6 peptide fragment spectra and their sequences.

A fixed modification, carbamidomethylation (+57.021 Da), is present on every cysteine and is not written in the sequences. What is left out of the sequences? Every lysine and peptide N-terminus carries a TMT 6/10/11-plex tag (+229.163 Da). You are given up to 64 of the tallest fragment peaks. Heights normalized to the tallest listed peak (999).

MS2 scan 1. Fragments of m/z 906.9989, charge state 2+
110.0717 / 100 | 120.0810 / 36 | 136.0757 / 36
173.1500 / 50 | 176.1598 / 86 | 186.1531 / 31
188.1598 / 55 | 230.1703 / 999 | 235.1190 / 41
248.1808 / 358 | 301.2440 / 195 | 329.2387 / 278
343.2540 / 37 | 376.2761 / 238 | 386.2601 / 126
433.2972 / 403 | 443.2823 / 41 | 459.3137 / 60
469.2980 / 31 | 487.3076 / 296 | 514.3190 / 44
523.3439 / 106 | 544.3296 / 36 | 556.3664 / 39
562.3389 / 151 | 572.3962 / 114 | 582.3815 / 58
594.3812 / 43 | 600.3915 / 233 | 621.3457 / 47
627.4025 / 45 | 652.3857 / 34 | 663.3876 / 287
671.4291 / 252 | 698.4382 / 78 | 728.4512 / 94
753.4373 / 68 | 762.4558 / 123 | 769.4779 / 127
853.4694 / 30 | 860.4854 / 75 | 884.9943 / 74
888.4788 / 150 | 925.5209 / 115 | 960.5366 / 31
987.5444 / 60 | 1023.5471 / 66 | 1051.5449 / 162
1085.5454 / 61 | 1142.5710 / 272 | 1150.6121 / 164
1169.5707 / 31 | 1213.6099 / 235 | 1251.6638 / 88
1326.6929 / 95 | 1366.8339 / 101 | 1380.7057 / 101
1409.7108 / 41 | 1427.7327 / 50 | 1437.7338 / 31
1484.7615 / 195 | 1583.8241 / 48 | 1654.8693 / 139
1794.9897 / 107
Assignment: VGTIAGCYVTEGK - confident, 99%
Precursor error: -1.4 ppm | Cleavages seen: 12 of 12 | From protein: Translation initiation factor IF-2 (infB, P65133)
Annotation: 136.0757 -> immonium Y, 230.1703 -> tag ion, 301.2440 -> a(1), 329.2387 -> b(1), 376.2761 -> y(1), 386.2601 -> b(2), 433.2972 -> y(2), 459.3137 -> a(3), 469.2980 -> b(3)-H2O, 487.3076 -> b(3), 544.3296 -> y(3)-H2O, 562.3389 -> y(3), 572.3962 -> a(4), 582.3815 -> b(4)-H2O, 600.3915 -> b(4), 663.3876 -> y(4), 671.4291 -> b(5), 728.4512 -> b(6), 762.4558 -> y(5), 860.4854 -> a(7), 888.4788 -> b(7), 925.5209 -> y(6), 1023.5471 -> a(8), 1051.5449 -> b(8), 1085.5454 -> y(7), 1142.5710 -> y(8), 1150.6121 -> b(9), 1213.6099 -> y(9), 1251.6638 -> b(10), 1326.6929 -> y(10), 1380.7057 -> b(11), 1427.7327 -> y(11), 1437.7338 -> b(12), 1484.7615 -> y(12)

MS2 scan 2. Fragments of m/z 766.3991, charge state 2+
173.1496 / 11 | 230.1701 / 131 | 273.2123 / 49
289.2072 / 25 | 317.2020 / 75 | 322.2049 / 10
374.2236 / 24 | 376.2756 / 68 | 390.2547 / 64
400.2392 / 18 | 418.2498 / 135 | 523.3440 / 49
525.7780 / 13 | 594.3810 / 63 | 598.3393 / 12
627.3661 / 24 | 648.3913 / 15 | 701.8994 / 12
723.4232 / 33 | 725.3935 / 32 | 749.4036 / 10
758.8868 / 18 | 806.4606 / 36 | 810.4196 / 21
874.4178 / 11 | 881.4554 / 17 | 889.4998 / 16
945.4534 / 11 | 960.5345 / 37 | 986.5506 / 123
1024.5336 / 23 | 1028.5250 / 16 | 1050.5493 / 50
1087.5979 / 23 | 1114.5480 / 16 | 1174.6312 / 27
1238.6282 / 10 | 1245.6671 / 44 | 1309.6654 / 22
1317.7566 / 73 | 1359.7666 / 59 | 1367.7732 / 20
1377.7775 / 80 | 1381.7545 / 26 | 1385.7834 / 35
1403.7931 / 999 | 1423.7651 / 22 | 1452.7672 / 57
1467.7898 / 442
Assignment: STPM[Oxidation]M[Oxidation]EAFK - confident, 99%
Precursor error: +0.6 ppm | Cleavages seen: 6 of 8
Annotation: 230.1701 -> tag ion, 289.2072 -> a(1), 317.2020 -> b(1), 376.2756 -> y(1), 390.2547 -> a(2), 400.2392 -> b(2)-H2O, 418.2498 -> b(2), 523.3440 -> y(2), 594.3810 -> y(3), 598.3393 -> b(4)-CH4SO, 723.4232 -> y(4), 806.4606 -> y(5)-CH4SO, 874.4178 -> b(6)-CH4SO, 945.4534 -> b(7)-CH4SO, 1050.5493 -> y(7)-CH4SO, 1114.5480 -> y(7)

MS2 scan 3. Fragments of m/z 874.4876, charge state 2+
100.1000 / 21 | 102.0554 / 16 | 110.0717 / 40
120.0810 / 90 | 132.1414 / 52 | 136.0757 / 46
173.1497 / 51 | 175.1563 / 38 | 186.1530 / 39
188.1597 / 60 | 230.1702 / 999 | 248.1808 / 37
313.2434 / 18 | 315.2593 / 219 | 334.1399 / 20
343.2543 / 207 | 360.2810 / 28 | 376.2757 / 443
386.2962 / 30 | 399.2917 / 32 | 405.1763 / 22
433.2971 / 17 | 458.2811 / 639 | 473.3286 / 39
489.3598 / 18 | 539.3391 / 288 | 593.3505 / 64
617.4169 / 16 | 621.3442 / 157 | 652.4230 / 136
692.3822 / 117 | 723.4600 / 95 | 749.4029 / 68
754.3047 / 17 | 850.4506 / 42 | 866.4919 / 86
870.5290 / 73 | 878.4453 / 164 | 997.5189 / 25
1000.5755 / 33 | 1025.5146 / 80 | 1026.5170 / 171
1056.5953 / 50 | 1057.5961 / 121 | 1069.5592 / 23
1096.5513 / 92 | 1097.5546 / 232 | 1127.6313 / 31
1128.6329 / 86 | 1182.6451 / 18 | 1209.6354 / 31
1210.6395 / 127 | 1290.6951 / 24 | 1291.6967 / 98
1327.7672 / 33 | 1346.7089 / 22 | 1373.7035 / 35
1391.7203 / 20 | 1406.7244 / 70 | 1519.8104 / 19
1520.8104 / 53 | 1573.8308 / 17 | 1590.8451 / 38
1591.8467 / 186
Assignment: IDYAGEFALYK - confident, 99%
Precursor error: +0.5 ppm | Cleavages seen: 10 of 10
Annotation: 102.0554 -> immonium E, 120.0810 -> immonium F, 136.0757 -> immonium Y, 230.1702 -> tag ion, 315.2593 -> a(1), 334.1399 -> internal-GEF, 343.2543 -> b(1), 376.2757 -> y(1), 405.1763 -> internal-AGEF, 458.2811 -> b(2), 539.3391 -> y(2), 593.3505 -> a(3), 621.3442 -> b(3), 652.4230 -> y(3), 692.3822 -> b(4), 723.4600 -> y(4), 749.4029 -> b(5), 850.4506 -> a(6), 870.5290 -> y(5), 878.4453 -> b(6), 997.5189 -> a(7), 1025.5146 -> b(7), 1056.5953 -> y(7), 1096.5513 -> b(8), 1127.6313 -> y(8), 1209.6354 -> b(9), 1290.6951 -> y(9)

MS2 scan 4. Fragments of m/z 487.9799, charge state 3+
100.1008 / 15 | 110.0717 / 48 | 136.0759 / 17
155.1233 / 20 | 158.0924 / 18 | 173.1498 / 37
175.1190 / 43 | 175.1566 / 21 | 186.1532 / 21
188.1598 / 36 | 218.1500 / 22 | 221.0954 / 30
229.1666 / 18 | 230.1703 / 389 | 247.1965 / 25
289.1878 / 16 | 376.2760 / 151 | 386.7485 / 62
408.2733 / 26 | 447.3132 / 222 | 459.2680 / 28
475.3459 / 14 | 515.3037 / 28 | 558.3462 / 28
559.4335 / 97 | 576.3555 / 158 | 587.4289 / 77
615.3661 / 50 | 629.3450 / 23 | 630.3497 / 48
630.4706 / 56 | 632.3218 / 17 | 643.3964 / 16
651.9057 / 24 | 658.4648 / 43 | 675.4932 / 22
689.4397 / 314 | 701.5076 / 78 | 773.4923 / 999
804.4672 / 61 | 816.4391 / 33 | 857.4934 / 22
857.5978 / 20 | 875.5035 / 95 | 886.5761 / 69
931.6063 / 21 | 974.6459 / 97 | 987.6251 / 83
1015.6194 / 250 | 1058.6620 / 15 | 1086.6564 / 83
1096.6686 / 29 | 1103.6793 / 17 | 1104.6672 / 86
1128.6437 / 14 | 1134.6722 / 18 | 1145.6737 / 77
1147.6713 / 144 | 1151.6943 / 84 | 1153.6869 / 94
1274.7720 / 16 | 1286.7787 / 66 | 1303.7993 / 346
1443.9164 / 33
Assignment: KADIEAK - confident, 99%
Precursor error: +0.5 ppm | Cleavages seen: 6 of 6 | From protein: Hypoxanthine-guanine phosphoribosyltransferase (hpt, P65827)
Annotation: 230.1703 -> tag ion, 376.2760 -> y(1), 447.3132 -> y(2), 558.3462 -> y(3)-H2O, 559.4335 -> a(1), 576.3555 -> y(3), 587.4289 -> b(1), 630.4706 -> a(2), 658.4648 -> b(2), 689.4397 -> y(4), 773.4923 -> b(3), 804.4672 -> y(5), 857.4934 -> y(6)-H2O, 875.5035 -> y(6), 886.5761 -> b(4), 987.6251 -> a(5), 1015.6194 -> b(5), 1058.6620 -> a(6), 1086.6564 -> b(6)

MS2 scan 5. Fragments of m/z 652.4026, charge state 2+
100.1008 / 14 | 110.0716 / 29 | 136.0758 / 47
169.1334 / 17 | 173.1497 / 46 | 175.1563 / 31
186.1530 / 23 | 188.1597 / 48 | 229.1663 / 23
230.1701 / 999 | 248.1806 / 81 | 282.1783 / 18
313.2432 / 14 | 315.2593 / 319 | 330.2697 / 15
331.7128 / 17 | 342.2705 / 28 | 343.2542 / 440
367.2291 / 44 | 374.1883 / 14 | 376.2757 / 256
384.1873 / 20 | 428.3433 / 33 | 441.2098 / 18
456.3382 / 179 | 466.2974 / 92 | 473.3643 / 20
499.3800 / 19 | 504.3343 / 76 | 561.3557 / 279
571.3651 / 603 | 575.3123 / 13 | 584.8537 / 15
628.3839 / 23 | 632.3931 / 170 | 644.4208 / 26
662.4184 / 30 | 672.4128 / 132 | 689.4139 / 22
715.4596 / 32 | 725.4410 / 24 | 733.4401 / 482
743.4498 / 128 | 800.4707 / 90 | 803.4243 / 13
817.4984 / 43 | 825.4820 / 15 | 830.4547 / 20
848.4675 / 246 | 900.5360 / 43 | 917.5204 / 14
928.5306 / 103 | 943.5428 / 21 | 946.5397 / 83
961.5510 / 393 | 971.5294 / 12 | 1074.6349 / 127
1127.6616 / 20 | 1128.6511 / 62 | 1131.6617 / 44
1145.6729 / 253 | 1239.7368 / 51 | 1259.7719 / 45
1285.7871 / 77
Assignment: ILDTAGQK - confident, 99%
Precursor error: -0.5 ppm | Cleavages seen: 7 of 7 | From protein: 6-phosphogluconate dehydrogenase, decarboxylating (gnd, Q931R3)
Annotation: 230.1701 -> tag ion, 315.2593 -> a(1), 343.2542 -> b(1), 376.2757 -> y(1), 428.3433 -> a(2), 456.3382 -> b(2), 504.3343 -> y(2), 561.3557 -> y(3), 571.3651 -> b(3), 632.3931 -> y(4), 644.4208 -> a(4), 672.4128 -> b(4), 715.4596 -> a(5), 725.4410 -> b(5)-H2O, 733.4401 -> y(5), 743.4498 -> b(5), 800.4707 -> b(6), 830.4547 -> y(6)-H2O, 848.4675 -> y(6), 900.5360 -> a(7), 928.5306 -> b(7), 943.5428 -> y(7)-H2O, 961.5510 -> y(7)

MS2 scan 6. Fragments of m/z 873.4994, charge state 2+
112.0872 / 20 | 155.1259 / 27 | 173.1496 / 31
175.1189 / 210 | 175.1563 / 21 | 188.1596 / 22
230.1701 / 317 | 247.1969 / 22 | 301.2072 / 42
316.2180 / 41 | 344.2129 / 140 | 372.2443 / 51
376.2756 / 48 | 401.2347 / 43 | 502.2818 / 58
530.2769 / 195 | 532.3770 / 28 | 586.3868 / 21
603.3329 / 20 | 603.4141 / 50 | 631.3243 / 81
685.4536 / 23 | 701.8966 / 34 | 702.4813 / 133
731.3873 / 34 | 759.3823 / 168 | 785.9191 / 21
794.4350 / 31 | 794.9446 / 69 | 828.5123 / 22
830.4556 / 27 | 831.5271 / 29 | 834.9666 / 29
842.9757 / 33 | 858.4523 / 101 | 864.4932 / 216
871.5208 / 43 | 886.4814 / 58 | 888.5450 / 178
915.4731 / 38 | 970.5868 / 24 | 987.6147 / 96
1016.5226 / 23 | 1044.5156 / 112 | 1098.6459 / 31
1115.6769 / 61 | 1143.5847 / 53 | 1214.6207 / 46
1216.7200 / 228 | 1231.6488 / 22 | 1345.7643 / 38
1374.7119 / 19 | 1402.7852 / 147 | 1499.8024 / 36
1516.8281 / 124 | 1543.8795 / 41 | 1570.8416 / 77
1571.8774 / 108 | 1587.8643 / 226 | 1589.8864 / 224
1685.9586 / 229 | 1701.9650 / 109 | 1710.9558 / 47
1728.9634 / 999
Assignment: NGETQVGEVAKR - confident, 99%
Precursor error: +0.3 ppm | Cleavages seen: 11 of 11 | From protein: Chaperone protein DnaK (dnaK, P45554)
Annotation: 112.0872 -> immonium R-NH3, 175.1189 -> y(1), 230.1701 -> tag ion, 316.2180 -> a(1), 344.2129 -> b(1), 401.2347 -> b(2), 502.2818 -> a(3), 530.2769 -> b(3), 532.3770 -> y(2), 586.3868 -> y(3)-NH3, 603.3329 -> a(4), 603.4141 -> y(3), 631.3243 -> b(4), 685.4536 -> y(4)-NH3, 701.8966 -> y(11)++, 702.4813 -> y(4), 731.3873 -> a(5), 759.3823 -> b(5), 830.4556 -> a(6), 831.5271 -> y(5), 858.4523 -> b(6), 864.4932 -> parent-H2O++, 871.5208 -> y(6)-NH3, 888.5450 -> y(6), 915.4731 -> b(7), 970.5868 -> y(7)-NH3, 987.6147 -> y(7), 1016.5226 -> a(8), 1044.5156 -> b(8), 1098.6459 -> y(8)-NH3, 1115.6769 -> y(8), 1143.5847 -> b(9), 1214.6207 -> b(10), 1216.7200 -> y(9), 1345.7643 -> y(10), 1402.7852 -> y(11), 1543.8795 -> a(11), 1571.8774 -> b(11)

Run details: The origin of the sample is Staphylococcus aureus. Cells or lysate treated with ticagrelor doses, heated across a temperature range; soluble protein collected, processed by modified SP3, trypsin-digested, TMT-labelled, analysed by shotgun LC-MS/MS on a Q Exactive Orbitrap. Sample details: tmt mix: ticagrelor doses and temperatures (2D thermal proteome profiling). The digest was prepared with trypsin. Spectra were acquired on Q Exactive.